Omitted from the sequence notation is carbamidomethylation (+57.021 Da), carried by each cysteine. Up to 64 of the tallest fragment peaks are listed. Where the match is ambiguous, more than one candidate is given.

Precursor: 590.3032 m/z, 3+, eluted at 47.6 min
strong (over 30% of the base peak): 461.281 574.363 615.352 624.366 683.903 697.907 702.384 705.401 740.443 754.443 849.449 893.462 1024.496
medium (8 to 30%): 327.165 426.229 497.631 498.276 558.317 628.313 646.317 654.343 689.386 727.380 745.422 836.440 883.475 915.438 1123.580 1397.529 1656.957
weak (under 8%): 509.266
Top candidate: AFTPTQVMGMMLSNLK [90%]
Mods: none
Calculated mass: 1767.8722 Da
Explained intensity: 38%
Bond coverage: 7 of 15
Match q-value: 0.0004
Residues whose order the peaks leave open: A1-Q6, S13-K16
What each peak is: 461.281 (y4), 574.363 (y5), 628.313 (b6-H2O), 646.317 (b6), 705.401 (y6), 727.380 (b7-H2O), 836.440 (y7), 893.462 (y8), 915.438 (b9-H2O), 1024.496 (y9), 1123.580 (y10)

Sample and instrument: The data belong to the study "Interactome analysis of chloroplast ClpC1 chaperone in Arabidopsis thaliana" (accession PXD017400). Sample from Arabidopsis thaliana. Sample conditions: material: rosette leaf, StrepTactin affinity eluate. Proteins were proteolysed with trypsin. Run on Q Exactive.